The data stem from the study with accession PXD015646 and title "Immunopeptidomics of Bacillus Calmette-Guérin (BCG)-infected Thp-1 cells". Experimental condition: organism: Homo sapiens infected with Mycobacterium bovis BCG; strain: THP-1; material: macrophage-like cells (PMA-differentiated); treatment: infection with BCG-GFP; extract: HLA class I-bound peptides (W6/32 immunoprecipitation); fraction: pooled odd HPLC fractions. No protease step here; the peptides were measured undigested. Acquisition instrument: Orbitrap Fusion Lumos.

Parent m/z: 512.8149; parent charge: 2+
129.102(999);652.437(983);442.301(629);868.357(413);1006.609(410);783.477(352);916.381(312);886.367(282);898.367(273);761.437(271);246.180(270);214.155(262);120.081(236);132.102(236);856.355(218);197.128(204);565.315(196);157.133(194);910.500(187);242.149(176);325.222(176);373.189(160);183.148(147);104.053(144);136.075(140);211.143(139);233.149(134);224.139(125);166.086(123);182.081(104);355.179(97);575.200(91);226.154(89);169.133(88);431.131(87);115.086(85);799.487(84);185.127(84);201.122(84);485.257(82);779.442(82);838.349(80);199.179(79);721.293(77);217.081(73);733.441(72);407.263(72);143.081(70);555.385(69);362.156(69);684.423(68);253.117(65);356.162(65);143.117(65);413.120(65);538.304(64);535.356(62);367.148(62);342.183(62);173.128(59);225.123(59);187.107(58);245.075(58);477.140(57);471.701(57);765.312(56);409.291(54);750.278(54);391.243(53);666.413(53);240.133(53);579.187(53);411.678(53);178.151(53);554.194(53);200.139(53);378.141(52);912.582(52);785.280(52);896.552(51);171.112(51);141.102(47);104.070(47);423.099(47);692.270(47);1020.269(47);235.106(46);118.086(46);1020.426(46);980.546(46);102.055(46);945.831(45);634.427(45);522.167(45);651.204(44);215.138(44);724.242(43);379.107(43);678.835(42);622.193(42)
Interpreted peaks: 104.053: imm M, 118.086: y1, 214.155: a2, 224.139: b2-H2O, 225.123: b2-NH3, 242.149: b2, 246.180: y2, 325.222: internal-PVK, 342.183: internal-LMP, 355.179: b3-H2O, 356.162: b3-NH3, 373.189: b3, 407.263: internal-PLPV, 442.301: y4, 535.356: internal-PLPVK, 555.385: y5, 565.315: b5-H2O, 652.437: y6, 761.437: b7-H2O, 779.442: b7, 783.477: y7, 896.552: y8
Suggested sequence: QLMPLPVKV - firm
Chemical formula: C48H85N11O11S
Calculated monoisotopic mass: 1023.6151 Da
Precursor error: +0.2 ppm
Matched intensity: 35%
Cleavages seen: 7 of 8
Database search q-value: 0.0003
Protein match: E3 ISG15--protein ligase HERC5 (HERC5, Q9UII4)
Stretches of unproven order: P6-V7